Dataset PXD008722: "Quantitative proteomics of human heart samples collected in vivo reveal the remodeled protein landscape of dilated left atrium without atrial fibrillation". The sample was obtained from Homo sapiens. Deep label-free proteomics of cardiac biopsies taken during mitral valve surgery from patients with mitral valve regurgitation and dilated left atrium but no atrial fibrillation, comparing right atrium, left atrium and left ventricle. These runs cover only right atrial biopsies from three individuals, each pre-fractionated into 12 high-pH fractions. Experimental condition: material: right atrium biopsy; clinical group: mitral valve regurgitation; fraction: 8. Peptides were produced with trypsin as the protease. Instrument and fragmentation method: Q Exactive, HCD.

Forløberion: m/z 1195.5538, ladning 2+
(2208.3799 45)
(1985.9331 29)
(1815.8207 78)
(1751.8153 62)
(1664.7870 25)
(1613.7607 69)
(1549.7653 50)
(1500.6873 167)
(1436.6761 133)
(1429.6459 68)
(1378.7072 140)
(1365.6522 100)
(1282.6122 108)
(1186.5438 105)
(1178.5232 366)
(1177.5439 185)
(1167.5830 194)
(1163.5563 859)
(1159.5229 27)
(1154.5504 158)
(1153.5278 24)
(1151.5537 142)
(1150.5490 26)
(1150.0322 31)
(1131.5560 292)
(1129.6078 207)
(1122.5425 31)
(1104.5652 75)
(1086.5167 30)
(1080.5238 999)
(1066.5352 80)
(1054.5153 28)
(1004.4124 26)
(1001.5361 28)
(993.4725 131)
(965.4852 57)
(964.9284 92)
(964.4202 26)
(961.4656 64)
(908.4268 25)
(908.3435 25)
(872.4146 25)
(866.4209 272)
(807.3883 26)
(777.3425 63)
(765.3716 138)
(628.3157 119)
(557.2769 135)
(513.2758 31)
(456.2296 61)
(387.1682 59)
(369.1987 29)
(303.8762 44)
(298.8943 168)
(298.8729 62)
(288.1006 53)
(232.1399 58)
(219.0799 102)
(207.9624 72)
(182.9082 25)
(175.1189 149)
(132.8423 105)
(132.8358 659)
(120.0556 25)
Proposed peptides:
- M(+15.99)ASVGLSDIAM(+15.99)DTTVTHATSHGR (99%)
Modifications: oxidation on M1 and oxidation on M11
Calculated monoisotopic mass: 2389.1002 Da
Share of listed intensity explained: 47%
Backbone bonds with an ion: 18 of 22
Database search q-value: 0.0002
Organism: Homo sapiens
Annotated peaks:
- 175.1189: y1
- 232.1399: y2
- 369.1987: y3
- 456.2296: y4
- 557.2769: y5
- 628.3157: y6
- 765.3716: y7
- 866.4209: y8
- 965.4852: y9
- 1066.5352: y10
- 1167.5830: y11
- 1282.6122: y12
- 1429.6459: y13
- 1500.6873: y14
- 1613.7607: y15
- 807.3883: y15++
- 1815.8207: y17
- 908.4268: y17++
- 1985.9331: y19
- 993.4725: y19++
- 1086.5167: y21++
- 219.0799: b2
- 777.3425: b8
- 961.4656: b10
- 1150.5490: y11-NH3
- 1365.6522: y13-CH4SO
- 1436.6761: y14-CH4SO
- 1549.7653: y15-CH4SO
- 1664.7870: y16-CH4SO
- 1054.5153: y21-CH4SO++
- 288.1006: b3-H2O
- 387.1682: b4-H2O
- 872.4146: b9-H2O
- 1159.5229: b12-CH4SO
- 1163.5563: p-CH4SO++
- 1186.5438: p-H2O++